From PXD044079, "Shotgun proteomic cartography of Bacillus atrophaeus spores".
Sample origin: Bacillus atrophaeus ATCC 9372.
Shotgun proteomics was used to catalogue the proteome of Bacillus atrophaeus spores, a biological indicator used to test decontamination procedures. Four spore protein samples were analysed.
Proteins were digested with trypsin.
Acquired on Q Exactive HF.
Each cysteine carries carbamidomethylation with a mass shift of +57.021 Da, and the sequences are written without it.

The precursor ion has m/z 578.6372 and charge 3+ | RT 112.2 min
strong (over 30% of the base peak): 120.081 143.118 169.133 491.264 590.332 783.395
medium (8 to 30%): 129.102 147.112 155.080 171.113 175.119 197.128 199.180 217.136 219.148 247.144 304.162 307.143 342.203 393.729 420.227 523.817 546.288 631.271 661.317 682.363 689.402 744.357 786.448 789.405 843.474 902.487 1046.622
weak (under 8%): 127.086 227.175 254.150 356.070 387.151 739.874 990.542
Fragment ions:
120.081 → immonium F
590.332 → y5+
491.264 → y4+
169.133 → int PV-CO
843.474 → y8+
307.143 → y2+
689.402 → y6+
393.729 → y7++
786.448 → y7+
129.102 → y1-H2O+
420.227 → y3+
631.271 → b5+
197.128 → int PV
147.112 → y1+
155.080 → int GP
217.136 → a2+
744.357 → b6+
387.151 → int QEE
990.542 → y9+
254.150 → int GPV
127.086 → int GP-CO
Shortlist:
1) LMQEEIFGPVVALCK, 0.99
Calculated mass: 1732.8892 Da
Mass error: +0.3 ppm
Share of listed intensity explained: 58%
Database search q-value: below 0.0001
Protein match: 1-pyrroline-5-carboxylate dehydrogenase (rocA, A0ABM5LUC8)
Position in protein: 412-426
Species: Bacillus atrophaeus
Neutral mass: 1732.890 Da
Residues the ladder does not order: L1-E5
Probably co-isolated: GISDFNSILKDIEER (3+, m/z 579.30): b2+ 171.113, y1+ 175.119, y2+ 304.162, y4+ 546.288, y5+ 661.317, y6+ 789.405, y7+ 902.487